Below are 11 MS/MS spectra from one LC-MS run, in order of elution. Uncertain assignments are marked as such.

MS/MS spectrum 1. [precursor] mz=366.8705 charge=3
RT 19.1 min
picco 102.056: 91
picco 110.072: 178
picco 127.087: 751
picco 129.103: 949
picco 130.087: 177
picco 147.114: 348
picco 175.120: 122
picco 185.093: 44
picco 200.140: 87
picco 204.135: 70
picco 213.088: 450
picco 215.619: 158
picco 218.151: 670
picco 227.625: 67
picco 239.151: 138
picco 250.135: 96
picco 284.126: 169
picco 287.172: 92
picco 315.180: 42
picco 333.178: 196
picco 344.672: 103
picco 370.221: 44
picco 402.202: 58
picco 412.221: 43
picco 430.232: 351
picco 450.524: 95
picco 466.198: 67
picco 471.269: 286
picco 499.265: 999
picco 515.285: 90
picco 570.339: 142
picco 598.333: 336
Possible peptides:
* (+57.02)-VRGEVAPDAK	medium, 65%
* VRGE(+57.02)VAPDAK	very low, 5%
* anything else	very low, 30%
Precursor neutral mass: 1097.590 Da
Fragment annotation (top candidate): {"y1": 147.114, "y2": 218.151, "y3": 333.178, "y4": 430.232, "y4 2+": 215.619, "b3": 370.221, "b4": 499.265, "b4 2+": 250.135, "b5": 598.333, "y1-NH3": 130.087, "y2-H2O": 200.140, "y4-H2O": 412.221, "a1": 129.103, "a4": 471.269, "a5": 570.339, "PD-CO internal": 185.093, "PD internal": 213.088, "APD internal": 284.126, "Imm-E": 102.056}

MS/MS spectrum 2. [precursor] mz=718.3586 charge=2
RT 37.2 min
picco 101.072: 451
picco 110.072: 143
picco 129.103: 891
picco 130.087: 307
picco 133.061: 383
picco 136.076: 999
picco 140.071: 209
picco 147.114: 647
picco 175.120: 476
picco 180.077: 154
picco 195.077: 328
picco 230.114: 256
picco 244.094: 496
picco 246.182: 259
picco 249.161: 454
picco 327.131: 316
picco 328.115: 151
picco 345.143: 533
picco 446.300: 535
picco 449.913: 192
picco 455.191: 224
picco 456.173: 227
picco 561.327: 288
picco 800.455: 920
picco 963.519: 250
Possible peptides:
* QTDQYPAAN(+0.98)SLVK	high, 99%
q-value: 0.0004
Precursor neutral mass: 1434.703 Da
Order not fixed by the main ion series: Q1-T2, P6-A8, S10-L11
Fragment annotation: {"y1": 147.114, "y2": 246.182, "y4": 446.300, "y5": 561.327, "y8": 800.455, "y9": 963.519, "b2": 230.114, "b3": 345.143, "y1-H2O": 129.103, "y1-NH3": 130.087, "b3-H2O": 327.131, "b3-NH3": 328.115, "b4-H2O": 455.191, "b4-NH3": 456.173, "a1": 101.072, "DQ internal": 244.094, "Imm-Y": 136.076}

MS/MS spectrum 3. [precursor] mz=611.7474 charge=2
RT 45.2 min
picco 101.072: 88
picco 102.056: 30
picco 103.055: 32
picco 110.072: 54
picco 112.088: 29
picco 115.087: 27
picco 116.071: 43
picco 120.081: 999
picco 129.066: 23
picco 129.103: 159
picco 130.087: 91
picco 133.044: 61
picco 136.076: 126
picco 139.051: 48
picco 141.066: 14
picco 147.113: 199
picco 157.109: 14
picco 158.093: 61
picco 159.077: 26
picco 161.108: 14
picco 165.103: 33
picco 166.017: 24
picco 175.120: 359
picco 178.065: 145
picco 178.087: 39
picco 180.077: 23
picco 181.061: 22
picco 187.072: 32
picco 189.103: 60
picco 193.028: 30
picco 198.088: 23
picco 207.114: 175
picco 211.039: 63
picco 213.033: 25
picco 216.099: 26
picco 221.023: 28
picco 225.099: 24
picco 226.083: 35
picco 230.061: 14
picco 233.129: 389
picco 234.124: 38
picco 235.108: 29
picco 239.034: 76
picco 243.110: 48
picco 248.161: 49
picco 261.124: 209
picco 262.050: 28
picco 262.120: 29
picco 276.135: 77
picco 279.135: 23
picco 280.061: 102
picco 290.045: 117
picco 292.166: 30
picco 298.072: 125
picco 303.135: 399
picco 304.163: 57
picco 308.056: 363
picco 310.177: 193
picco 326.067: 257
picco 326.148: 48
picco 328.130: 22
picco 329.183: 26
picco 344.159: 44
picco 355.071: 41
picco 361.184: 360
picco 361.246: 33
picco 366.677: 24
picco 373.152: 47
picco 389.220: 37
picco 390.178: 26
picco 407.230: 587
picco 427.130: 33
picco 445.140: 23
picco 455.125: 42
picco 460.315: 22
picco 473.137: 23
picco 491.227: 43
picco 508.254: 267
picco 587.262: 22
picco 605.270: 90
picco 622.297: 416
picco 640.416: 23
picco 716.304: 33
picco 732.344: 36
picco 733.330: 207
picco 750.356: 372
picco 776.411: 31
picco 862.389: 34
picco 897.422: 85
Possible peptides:
* C(+47.98)SSFQNFGER	medium, 80%
* anything else	very low, 20%
Precursor neutral mass: 1221.480 Da
Fragment annotation: {"y1": 175.120, "y2": 304.163, "y3": 361.184, "y4": 508.254, "y5": 622.297, "y6": 750.356, "y7": 897.422, "b2": 239.034, "b3": 326.067, "b4": 473.137, "y1-H2O": 157.109, "y1-NH3": 158.093, "y3-NH3": 344.159, "y4-NH3": 491.227, "y5-NH3": 605.270, "y5-NH3 2+": 303.135, "y6-H2O": 732.344, "y6-NH3": 733.330, "y6-H2O 2+": 366.677, "b2-H2O": 221.023, "b3-H2O": 308.056, "b4-H2O": 455.125, "a2": 211.039, "a3": 298.072, "a4": 445.140, "GE-CO internal": 159.077, "GE internal": 187.072, "SF-CO internal": 207.114, "NF-CO internal": 234.124, "SF internal": 235.108, "QN internal": 243.110, "NF internal": 262.120, "FQ internal": 276.135, "FQN internal": 390.178, "Imm-Q": 101.072, "Imm-E": 102.056, "Imm-R-NH3": 112.088, "Imm-F": 120.081}

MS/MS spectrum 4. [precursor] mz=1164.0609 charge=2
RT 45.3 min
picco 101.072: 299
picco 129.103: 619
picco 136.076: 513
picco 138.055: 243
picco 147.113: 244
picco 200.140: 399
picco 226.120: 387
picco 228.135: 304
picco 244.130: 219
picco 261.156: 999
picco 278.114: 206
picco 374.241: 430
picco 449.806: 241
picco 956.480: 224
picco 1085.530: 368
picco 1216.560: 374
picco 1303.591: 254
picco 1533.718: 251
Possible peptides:
* (+57.02)-AVSDRELQEMSTQGSNYINK	very low, 35%
* anything else	medium, 65%
Precursor neutral mass: 2326.107 Da
Fragment annotation: {"y1": 147.113, "y2": 261.156, "y3": 374.241, "b2": 228.135, "b8": 956.480, "b9": 1085.530, "b10": 1216.560, "b11": 1303.591, "y1-H2O": 129.103, "y2-NH3": 244.130, "a1": 101.072, "a2": 200.140, "NY internal": 278.114, "Imm-Y": 136.076}

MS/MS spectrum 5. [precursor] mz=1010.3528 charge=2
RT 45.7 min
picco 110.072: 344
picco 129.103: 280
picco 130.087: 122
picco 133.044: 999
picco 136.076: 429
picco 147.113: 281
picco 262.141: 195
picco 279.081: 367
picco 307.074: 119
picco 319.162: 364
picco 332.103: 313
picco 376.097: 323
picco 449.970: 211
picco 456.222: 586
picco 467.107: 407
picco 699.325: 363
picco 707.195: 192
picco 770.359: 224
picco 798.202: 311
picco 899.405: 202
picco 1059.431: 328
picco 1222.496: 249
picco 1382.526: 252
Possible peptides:
* C(+39.99)YC(+57.02)GNC(+57.02)YC(+57.02)EAGWHGDK	medium, 75%
* anything else	very low, 25%
Precursor neutral mass: 2018.691 Da
Fragment annotation: {"y1": 147.113, "y2": 262.141, "y3": 319.162, "y4": 456.222, "y6": 699.325, "y7": 770.359, "y8": 899.405, "y9": 1059.431, "y10": 1222.496, "y11": 1382.526, "b2": 307.074, "b3": 467.107, "b6": 798.202, "y1-H2O": 129.103, "y1-NH3": 130.087, "a2": 279.081, "C(+57.02)GN internal": 332.103, "Imm-H": 110.072, "Imm-C(cam)": 133.044, "Imm-Y": 136.076}

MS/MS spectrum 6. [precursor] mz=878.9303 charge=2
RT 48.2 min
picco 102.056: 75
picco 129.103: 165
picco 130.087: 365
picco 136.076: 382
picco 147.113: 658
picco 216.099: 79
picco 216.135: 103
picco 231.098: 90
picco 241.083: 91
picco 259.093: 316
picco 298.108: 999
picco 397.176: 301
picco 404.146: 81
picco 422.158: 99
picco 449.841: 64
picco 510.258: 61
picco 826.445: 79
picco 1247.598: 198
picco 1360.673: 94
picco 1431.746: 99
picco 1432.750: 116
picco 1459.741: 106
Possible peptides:
* EEYLIQRGEEIVC(+47.98)K	low, 40%
* anything else	low, 60%
Precursor neutral mass: 1755.846 Da
Fragment annotation: {"y1": 147.113, "y2": 298.108, "y3": 397.176, "y4": 510.258, "b2": 259.093, "b3": 422.158, "b10": 1247.598, "b11": 1360.673, "b12": 1459.741, "y1-H2O": 129.103, "y1-NH3": 130.087, "b2-H2O": 241.083, "b3-H2O": 404.146, "a1": 102.056, "a2": 231.098, "a12": 1431.746, "Imm-Y": 136.076, "a12 isotope": 1432.750}

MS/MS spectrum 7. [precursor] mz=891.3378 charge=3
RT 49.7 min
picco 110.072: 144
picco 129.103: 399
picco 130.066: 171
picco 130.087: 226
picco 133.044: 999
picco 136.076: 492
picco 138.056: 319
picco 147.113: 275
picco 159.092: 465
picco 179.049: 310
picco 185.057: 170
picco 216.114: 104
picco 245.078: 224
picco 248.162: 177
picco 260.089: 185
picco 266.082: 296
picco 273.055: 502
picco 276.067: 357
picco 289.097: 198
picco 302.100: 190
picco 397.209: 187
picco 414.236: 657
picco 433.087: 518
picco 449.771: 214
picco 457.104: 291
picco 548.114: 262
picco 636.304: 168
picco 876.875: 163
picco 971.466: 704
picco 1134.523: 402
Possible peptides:
* C(+39.99)EC(+57.02)DEGWSGDAC(+57.02)QYPTHC(+57.02)DLTK	low, 40%
* anything else	low, 60%
Precursor neutral mass: 2670.992 Da
Fragment annotation: {"y1": 147.113, "y2": 248.162, "y5": 636.304, "y8": 971.466, "y9": 1134.523, "y15 2+": 876.875, "b2": 273.055, "b3": 433.087, "b4": 548.114, "y1-H2O": 129.103, "y1-NH3": 130.087, "DE internal": 245.078, "SGD internal": 260.089, "C(+57.02)D internal": 276.067, "C(+57.02)Q internal": 289.097, "DEG internal": 302.100, "Imm-H": 110.072, "Imm-C(cam)": 133.044, "Imm-Y": 136.076, "Imm-W": 159.092}

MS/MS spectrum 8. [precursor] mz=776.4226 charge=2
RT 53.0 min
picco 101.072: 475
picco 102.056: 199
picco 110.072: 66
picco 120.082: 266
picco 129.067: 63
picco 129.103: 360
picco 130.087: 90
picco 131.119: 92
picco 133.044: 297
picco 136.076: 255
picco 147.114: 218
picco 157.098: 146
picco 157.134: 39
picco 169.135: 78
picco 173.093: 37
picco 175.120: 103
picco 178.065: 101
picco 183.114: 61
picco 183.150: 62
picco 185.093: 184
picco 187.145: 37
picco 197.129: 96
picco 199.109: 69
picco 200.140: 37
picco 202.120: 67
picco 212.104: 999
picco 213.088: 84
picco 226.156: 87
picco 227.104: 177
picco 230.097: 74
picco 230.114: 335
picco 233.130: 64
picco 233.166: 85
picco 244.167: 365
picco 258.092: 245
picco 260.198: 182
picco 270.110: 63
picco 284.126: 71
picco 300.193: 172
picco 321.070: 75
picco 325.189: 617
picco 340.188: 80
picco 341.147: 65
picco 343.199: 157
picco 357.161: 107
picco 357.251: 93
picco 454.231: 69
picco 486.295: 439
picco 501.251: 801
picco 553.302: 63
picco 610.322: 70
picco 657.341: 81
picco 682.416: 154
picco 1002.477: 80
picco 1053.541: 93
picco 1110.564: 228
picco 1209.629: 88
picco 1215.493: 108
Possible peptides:
* (+57.02)-ATLVGPDALGVPC(+57.02)PK	fairly high, 85%
* anything else	very low, 15%
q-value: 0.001
Precursor neutral mass: 1550.831 Da
Order not fixed by the main ion series: P6-L9, G10-V11, P12-C13
Fragment annotation: {"y1": 147.114, "y2": 244.167, "y4": 501.251, "y6": 657.341, "y10": 1053.541, "y11": 1110.564, "y12": 1209.629, "b1": 129.067, "b2": 230.114, "b3": 343.199, "y1-H2O": 129.103, "y1-NH3": 130.087, "y2-H2O": 226.156, "b2-H2O": 212.104, "b3-H2O": 325.189, "a1": 101.072, "a2": 202.120, "VG internal": 157.098, "VP-CO internal": 169.135, "PD-CO internal": 185.093, "VP internal": 197.129, "PD internal": 213.088, "PC(+57.02)-CO internal": 230.097, "PC(+57.02) internal": 258.092, "GPD internal": 270.110, "PDA internal": 284.126, "GPDA internal": 341.147, "VPC(+57.02) internal": 357.161, "PDALG internal": 454.231, "PDALGV internal": 553.302, "Imm-C(cam)": 133.044}

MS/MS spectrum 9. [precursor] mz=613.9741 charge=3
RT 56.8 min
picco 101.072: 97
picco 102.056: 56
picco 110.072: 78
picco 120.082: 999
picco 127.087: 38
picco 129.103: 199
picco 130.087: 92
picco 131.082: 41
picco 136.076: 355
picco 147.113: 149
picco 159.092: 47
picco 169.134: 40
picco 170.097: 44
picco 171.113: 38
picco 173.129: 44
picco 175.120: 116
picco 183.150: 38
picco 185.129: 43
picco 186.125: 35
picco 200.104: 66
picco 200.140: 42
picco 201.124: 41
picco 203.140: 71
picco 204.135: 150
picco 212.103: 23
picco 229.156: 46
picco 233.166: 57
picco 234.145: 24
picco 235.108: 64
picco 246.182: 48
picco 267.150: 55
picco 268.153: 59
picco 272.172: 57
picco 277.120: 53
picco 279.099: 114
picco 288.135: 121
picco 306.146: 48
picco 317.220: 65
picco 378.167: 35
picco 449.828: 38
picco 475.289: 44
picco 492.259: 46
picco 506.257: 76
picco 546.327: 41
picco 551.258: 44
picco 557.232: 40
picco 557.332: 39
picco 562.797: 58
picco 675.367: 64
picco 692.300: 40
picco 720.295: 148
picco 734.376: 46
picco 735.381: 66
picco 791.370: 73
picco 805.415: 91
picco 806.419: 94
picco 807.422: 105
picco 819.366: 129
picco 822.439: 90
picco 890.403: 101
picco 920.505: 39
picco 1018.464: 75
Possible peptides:
* (+26.02)-DSGRDYVAQFEASALGK	medium, 80%
* anything else	very low, 20%
Precursor neutral mass: 1838.900 Da
Fragment annotation: {"y1": 147.113, "y2": 204.135, "y3": 317.220, "y5": 475.289, "y6": 546.327, "y7": 675.367, "y8": 822.439, "y15 2+": 806.419, "b5": 557.232, "b6": 720.295, "b7": 819.366, "b8": 890.403, "b9": 1018.464, "y1-H2O": 129.103, "y1-NH3": 130.087, "y2-H2O": 186.125, "y8-NH3": 805.415, "a6": 692.300, "a7": 791.370, "VA internal": 171.113, "AL internal": 185.129, "AQ internal": 200.104, "FE internal": 277.120, "DY internal": 279.099, "DYV internal": 378.167, "Imm-Q": 101.072, "Imm-E": 102.056, "Imm-F": 120.082, "Imm-Y": 136.076}

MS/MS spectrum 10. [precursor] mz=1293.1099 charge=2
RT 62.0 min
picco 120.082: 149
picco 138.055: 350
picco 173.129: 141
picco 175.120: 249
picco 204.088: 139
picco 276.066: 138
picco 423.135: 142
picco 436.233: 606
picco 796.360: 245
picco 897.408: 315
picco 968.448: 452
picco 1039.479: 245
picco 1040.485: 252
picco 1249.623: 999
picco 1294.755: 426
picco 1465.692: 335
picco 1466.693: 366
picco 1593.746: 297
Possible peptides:
* SLQDC(+57.02)FLQQSEPLAATSTGDFNR	fairly high, 90%
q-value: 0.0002
Precursor neutral mass: 2584.205 Da
Cleavage: one end was not made by the enzyme
Order not fixed by the main ion series: S1-Q8, S10-E11, P12-L13, S17-D20, F21-N22
Fragment annotation: {"y1": 175.120, "y3": 436.233, "y7": 796.360, "y8": 897.408, "y9": 968.448, "y10": 1039.479, "y12": 1249.623, "y14": 1465.692, "y15": 1593.746, "a2": 173.129, "DC(+57.02) internal": 276.066, "DC(+57.02)F internal": 423.135, "Imm-F": 120.082, "y10 isotope": 1040.485, "y14 isotope": 1466.693}

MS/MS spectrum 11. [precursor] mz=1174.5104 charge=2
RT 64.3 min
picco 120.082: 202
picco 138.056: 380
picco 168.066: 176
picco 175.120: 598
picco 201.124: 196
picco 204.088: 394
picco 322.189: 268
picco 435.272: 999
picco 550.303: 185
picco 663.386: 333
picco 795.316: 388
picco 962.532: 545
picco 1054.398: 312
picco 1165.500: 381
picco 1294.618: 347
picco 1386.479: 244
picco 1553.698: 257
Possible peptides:
* EVVNSEDGSDC(+57.02)GDAVELDLFR + a sodium ion in place of a proton (+21.982 Da) (site open)	low, 40%
* anything else	low, 60%
Precursor neutral mass: 2347.006 Da
Fragment annotation: {"y1": 175.120, "y2": 322.189, "y3": 435.272, "y4": 550.303, "y5": 663.386, "y8": 962.532, "y11": 1294.618, "y14": 1553.698, "b7": 795.316, "b10": 1054.398, "b13": 1386.479, "precursor-H2O 2+": 1165.500, "Imm-F": 120.082}

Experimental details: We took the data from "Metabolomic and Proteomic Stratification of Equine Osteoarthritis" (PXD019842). Origin (species): Equus caballus. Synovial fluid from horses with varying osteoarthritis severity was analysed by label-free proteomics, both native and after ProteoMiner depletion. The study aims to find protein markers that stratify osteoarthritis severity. Sample conditions: material: synovial fluid; extract: ProteoMiner depleted. Digestion: trypsin. Measurements were performed with Q Exactive as the instrument.